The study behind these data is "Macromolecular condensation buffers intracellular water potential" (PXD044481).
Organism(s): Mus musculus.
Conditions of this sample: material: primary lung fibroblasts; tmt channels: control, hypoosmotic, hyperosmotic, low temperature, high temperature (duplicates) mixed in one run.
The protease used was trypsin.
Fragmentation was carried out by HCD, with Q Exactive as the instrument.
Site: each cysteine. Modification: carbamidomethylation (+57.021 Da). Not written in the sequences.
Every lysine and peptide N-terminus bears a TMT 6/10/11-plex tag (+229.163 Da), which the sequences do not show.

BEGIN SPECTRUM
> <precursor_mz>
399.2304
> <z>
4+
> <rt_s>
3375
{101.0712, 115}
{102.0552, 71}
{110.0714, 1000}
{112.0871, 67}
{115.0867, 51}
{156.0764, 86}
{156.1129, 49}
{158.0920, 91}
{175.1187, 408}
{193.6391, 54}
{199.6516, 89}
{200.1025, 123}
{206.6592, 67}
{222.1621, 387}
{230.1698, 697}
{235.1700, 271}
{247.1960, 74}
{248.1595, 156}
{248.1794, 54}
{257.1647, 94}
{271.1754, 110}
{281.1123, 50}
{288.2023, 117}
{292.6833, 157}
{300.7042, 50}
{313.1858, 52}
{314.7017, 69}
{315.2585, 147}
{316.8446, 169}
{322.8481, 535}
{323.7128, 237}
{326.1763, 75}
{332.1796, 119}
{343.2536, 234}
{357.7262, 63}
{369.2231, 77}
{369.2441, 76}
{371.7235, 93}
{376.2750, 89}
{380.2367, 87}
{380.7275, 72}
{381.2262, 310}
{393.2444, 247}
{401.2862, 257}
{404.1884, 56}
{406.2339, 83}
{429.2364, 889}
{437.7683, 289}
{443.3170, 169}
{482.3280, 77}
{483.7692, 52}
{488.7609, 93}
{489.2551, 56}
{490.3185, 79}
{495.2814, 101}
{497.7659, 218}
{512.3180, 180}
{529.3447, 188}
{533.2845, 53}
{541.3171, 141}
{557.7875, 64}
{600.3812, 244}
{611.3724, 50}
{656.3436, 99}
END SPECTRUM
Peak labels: y1 +R = 175.12; y2 +L = 288.20; y3 +L = 401.29; y4 +Q = 529.34; y5 +A = 600.38; y6(2+) +H = 369.22; b1(2+) +R = 193.64; b3(2+) +LE = 314.70; b4(2+) +N = 371.72; b5(2+) +N[Deamidated] = 429.24; b6(2+) +H = 497.77; b6(3+) = 332.18; b7(2+) +A = 533.28; y1-NH3 = 158.09; y2-NH3 = 271.18; y4-NH3 = 512.32; b2-NH3 = 482.33; b3-NH3 = 611.37; b6-H2O(2+) = 488.76; b6-NH3(2+) = 489.26; internal-AQ = 200.10; internal-AQL = 313.19; imm Q = 101.07; imm E = 102.06; imm H = 110.07; imm R-NH3 = 112.09; intact tag = 230.17
Peptide: RLENN[Deamidated]HAQLLR (0.85) or RLEN[Deamidated]NHAQLLR (0.10)
Mods: deamidation on N5
Formula: C65[13C]4H117N22[15N]O20
Precursor error: -1.6 ppm
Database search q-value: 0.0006
Source protein: Caveolae-associated protein 2 (Cavin2, Q63918)
Location: 141-151
Observed mass: 1592.892 Da
Order not fixed by the main ion series: L2-E3